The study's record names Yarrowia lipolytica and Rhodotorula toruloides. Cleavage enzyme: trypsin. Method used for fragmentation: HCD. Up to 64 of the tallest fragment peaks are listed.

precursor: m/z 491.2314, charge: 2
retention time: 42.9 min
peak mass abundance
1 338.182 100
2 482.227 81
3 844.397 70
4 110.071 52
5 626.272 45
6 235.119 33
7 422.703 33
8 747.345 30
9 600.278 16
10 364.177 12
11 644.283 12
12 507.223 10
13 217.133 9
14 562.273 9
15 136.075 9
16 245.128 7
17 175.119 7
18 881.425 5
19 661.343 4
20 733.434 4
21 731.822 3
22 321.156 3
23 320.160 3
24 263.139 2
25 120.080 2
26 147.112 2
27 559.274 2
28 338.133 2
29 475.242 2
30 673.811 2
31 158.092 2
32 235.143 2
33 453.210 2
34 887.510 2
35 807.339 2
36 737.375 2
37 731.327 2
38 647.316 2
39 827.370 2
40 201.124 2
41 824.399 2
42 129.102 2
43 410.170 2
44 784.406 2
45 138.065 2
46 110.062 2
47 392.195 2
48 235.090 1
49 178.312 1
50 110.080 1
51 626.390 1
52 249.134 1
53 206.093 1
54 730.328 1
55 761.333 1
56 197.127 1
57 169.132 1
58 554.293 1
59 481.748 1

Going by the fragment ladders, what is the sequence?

The 2+ precursor at m/z 491.2314 corresponds to a neutral mass of 980.448 Da.

y ions read from the C-terminal end; the starting point is water plus a proton (19.018):
y1 175.119: +156.101 = R
y2 338.182: +163.063 = Y
y3 453.210: +115.028 = D
y4 600.278: +147.068 = F
y5 747.345: +147.067 = F
y6 844.397: +97.052 = P
The gap from the last y ion to the whole peptide (MH+) is 137.06, which corresponds to H

b series from the N-terminal end, starting value H+ (1.007):
b2 235.119: +234.112 = a mass that would fit A + Y, or F + S, or H + P
b? 644.283: +409.164 = a stretch that the mass alone does not identify
b? 807.339: +163.056 = Y
MH+ minus water minus the last b ion: 156.11 = R

Answer: the peptide is HPFFDYR, with calculated mass 980.450 Da.

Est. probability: 99%
Fragment matches: 110.07: immonium H, 120.08: immonium F, 136.08: immonium Y, 158.09: y1-NH3+, 175.12: y1+, 217.13: internal PF-CO, 235.12: b2+, 245.13: internal PF, 321.16: y2-NH3+, 338.18: y2+, 364.18: b3-H2O+, 392.20: internal PFF, 410.17: internal FFD, 422.70: y6++, 453.21: y3+, 482.23: p-H2O++, 507.22: internal PFFD, 600.28: y4+, 626.27: b5-H2O+, 644.28: b5+, 747.35: y5+, 807.34: b6+, 827.37: y6-NH3+, 844.40: y6+